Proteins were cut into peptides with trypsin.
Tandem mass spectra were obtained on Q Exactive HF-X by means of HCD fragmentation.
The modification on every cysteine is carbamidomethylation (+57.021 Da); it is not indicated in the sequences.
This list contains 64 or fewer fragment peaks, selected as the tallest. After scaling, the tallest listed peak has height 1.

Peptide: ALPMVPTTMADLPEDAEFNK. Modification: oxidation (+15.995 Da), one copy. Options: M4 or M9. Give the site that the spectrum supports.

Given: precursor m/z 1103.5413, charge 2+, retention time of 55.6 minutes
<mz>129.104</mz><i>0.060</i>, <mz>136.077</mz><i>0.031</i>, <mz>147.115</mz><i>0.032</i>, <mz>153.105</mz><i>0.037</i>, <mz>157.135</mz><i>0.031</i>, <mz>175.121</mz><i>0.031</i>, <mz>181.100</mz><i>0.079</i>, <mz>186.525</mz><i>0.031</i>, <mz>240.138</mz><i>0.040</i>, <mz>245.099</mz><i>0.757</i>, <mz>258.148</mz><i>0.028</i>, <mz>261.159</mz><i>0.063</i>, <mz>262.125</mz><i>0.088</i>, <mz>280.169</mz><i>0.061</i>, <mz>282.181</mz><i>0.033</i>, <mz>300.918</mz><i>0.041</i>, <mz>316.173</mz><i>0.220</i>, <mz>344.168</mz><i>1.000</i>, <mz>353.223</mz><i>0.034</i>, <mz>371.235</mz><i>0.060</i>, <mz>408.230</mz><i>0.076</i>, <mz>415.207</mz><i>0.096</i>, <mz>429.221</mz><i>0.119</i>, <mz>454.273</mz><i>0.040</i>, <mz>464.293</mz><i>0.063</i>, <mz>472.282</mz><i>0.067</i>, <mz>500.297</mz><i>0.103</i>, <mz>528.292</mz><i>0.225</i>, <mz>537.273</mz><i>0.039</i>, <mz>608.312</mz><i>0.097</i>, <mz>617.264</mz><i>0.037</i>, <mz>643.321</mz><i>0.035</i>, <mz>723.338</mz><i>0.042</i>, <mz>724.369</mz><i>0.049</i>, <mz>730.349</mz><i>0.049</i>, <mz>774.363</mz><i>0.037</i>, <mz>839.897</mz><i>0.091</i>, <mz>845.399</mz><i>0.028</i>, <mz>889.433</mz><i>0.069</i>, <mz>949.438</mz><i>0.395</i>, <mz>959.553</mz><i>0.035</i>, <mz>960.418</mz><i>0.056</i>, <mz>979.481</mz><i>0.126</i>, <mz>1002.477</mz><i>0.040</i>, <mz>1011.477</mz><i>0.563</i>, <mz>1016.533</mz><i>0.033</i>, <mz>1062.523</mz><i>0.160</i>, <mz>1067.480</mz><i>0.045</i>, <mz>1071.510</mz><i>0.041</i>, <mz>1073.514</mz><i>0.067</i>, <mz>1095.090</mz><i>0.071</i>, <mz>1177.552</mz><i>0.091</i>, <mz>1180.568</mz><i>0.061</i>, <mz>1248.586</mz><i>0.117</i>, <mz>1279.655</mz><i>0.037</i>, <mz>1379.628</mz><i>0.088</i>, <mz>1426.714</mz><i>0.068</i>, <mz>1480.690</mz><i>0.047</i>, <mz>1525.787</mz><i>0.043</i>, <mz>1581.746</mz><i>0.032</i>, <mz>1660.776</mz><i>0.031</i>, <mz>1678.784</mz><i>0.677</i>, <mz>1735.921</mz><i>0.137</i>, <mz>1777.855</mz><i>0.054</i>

b4 at 429.221, b5 at 528.292 and y15 at 1678.784 will fit M4 but will not fit M9. M4 is the site: ALPM(+15.99)VPTTMADLPEDAEFNK.

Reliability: very high, 99%
Assignments:
| m/z | ion |
|---|---|
| 147.115 | y1 |
| 261.159 | y2 |
| 408.230 | y3 |
| 537.273 | y4 |
| 608.312 | y5 |
| 723.338 | y6 |
| 949.438 | y8 |
| 1062.523 | y9 |
| 1177.552 | y10 |
| 1248.586 | y11 |
| 1379.628 | y12 |
| 1480.690 | y13 |
| 1678.784 | y15 |
| 839.897 | y15++ |
| 1777.855 | y16 |
| 889.433 | y16++ |
| 1011.477 | y18++ |
| 282.181 | b3 |
| 429.221 | b4 |
| 528.292 | b5 |
| 129.104 | y1-H2O |
| 1660.776 | y15-H2O |
| 979.481 | y18-CH4SO++ |
| 1002.477 | y18-H2O++ |
| 464.293 | b5-CH4SO |
| 157.135 | a2 |
| 500.297 | a5 |
| 245.099 | PM(+15.99) internal |
| 344.168 | PM(+15.99)V internal |
| 617.264 | PTTMAD internal |
| 643.321 | PM(+15.99)VPTT internal |